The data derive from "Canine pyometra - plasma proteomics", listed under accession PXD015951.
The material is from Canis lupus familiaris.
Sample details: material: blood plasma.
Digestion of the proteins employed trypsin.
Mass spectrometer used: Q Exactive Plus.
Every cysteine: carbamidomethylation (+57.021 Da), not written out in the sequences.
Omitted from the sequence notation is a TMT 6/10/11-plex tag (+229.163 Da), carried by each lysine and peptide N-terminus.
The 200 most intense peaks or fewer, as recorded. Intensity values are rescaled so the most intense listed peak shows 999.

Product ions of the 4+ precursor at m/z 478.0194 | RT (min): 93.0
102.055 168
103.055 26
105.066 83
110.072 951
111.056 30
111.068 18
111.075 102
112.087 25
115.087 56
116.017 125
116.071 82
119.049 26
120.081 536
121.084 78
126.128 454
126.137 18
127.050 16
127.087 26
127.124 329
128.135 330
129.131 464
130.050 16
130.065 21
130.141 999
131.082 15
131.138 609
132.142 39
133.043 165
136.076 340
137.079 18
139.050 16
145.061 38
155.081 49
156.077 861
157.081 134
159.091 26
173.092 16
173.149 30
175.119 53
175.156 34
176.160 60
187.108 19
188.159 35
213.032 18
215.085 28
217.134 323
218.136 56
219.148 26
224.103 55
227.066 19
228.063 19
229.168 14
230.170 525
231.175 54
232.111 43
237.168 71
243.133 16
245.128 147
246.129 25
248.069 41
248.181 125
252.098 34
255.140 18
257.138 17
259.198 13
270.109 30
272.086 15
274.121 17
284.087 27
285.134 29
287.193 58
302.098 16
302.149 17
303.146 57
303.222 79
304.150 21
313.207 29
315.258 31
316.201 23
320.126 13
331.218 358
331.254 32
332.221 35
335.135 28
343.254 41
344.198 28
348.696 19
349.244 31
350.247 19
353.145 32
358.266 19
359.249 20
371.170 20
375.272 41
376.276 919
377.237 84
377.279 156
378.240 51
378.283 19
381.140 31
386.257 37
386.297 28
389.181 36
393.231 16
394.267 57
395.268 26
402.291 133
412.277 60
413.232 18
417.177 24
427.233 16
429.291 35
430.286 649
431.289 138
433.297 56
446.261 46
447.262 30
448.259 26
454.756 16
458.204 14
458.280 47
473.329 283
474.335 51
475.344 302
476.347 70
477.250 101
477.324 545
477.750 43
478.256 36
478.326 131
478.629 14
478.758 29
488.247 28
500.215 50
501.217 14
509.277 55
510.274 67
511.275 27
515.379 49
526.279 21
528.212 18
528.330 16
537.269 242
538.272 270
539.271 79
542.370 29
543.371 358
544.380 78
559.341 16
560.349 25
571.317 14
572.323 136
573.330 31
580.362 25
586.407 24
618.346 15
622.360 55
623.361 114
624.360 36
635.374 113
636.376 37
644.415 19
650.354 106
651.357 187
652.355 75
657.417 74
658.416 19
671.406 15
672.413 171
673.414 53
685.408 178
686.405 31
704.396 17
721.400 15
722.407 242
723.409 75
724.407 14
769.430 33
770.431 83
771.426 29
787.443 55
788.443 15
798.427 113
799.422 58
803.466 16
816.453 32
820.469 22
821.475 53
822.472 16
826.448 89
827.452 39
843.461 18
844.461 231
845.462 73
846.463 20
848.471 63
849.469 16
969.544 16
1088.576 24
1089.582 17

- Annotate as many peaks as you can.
  y1 at 376.276, y2 at 475.344, y3 at 635.374, y4 at 722.407, y5 at 821.475, b1 at 331.218, b2 at 430.286, b3 at 543.371, b4 at 672.413, b5 at 787.443, b6 at 844.461, b8 at 1088.576, y1-H2O at 358.266, y1-NH3 at 359.249, y3-NH3 at 618.346, y4-H2O at 704.396, y5-H2O at 803.466, b2-H2O at 412.277, b5-H2O at 769.430, b6-H2O at 826.448, a1 at 303.222, a2 at 402.291, a3 at 515.379, a4 at 644.415, internal-N[Deamidated]GP at 270.109, internal-EN[Deamidated]G-H2O at 284.087, internal-EN[Deamidated]G at 302.098, internal-GPF at 302.149, internal-PFV at 344.198, internal-N[Deamidated]GPF at 417.177, imm. E at 102.055, imm. F at 120.081, imm. C(cam) at 133.043, whole tag at 230.170, reporter at 126.128, reporter at 127.124, reporter at 128.135, reporter at 129.131, reporter at 130.141, reporter at 131.138, imm. F 13C at 121.084, reporter 13C at 132.142, whole tag 13C at 231.175, b1 13C at 332.221, y1 13C at 377.279, y1 13C2 at 378.283, b2 13C at 431.289, y2 13C at 476.347, y3 13C at 636.376, b4 13C at 673.414, y4 13C at 723.409, y4 13C2 at 724.407, b5 13C at 788.443, y5 13C at 822.472, b6-H2O 13C at 827.452, b6 13C at 845.462, b6 13C2 at 846.463, b8 13C at 1089.582

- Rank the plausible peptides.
  TVLEN[Deamidated]GPFVSCVK
Reliability: 99%

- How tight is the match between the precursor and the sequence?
  A theoretical m/z of 478.0181 puts the error at +2.8 ppm.

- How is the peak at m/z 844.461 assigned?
  m/z: 844.461 | Ion: b6 | Description: the first 6 residues (TVLENG), charge 1+

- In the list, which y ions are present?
  y1, y2, y3, y4 and y5.

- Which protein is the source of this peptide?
  Serotransferrin (INHCA, A0A8C0TKF4), residues 99 to 111; it is shared, with other genes numbering 1.